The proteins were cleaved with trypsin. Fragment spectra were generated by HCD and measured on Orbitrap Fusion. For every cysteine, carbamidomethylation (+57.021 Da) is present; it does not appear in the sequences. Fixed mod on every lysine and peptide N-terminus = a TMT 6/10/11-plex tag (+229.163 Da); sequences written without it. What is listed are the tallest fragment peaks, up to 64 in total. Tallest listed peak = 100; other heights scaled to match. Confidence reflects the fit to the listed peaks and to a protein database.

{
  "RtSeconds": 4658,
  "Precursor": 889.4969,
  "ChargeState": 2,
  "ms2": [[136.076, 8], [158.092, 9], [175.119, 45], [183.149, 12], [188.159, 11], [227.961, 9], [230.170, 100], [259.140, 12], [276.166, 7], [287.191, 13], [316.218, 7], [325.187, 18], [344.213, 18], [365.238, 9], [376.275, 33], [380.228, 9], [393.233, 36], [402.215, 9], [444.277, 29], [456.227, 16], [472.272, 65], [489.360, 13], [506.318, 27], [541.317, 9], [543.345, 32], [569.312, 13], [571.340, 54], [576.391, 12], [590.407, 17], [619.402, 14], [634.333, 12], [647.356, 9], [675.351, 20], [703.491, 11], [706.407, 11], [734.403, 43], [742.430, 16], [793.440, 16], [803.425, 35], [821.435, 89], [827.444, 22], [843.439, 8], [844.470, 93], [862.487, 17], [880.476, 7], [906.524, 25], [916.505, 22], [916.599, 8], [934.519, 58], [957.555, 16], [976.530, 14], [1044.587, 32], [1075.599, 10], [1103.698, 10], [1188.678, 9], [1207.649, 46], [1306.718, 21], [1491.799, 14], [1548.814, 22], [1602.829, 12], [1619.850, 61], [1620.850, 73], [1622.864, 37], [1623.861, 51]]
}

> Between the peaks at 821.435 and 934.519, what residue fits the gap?
The separation is 113.084, consistent with leucine or isoleucine (L/I) at residue mass 113.084.

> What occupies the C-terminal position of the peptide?
The residue is arginine (R).

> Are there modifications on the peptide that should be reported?
No, none.

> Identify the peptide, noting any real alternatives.
GGQVYSIPLGGMLTR (0.99)

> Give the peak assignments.
m/z 230.170: tag ion
m/z 844.470: y8
m/z 821.435: b6
m/z 472.272: b3
m/z 934.519: b7
m/z 571.340: b4
m/z 1207.649: y11
m/z 175.119: y1
m/z 734.403: b5
m/z 803.425: b6-H2O
m/z 543.345: a4
m/z 1044.587: y10
m/z 444.277: a3
m/z 906.524: a7
m/z 916.505: b7-H2O
m/z 827.444: y8-NH3
m/z 1306.718: y12
m/z 344.213: b2
m/z 325.187: internal-PLGG
m/z 793.440: a6
m/z 456.227: internal-PLGGM
m/z 957.555: y9
m/z 1491.799: y14
m/z 569.312: internal-PLGGML
m/z 287.191: b1
m/z 259.140: y2-NH3
m/z 634.333: y6
m/z 706.407: a5
m/z 158.092: y1-NH3
m/z 136.076: imm. Y
m/z 276.166: y2
m/z 316.218: a2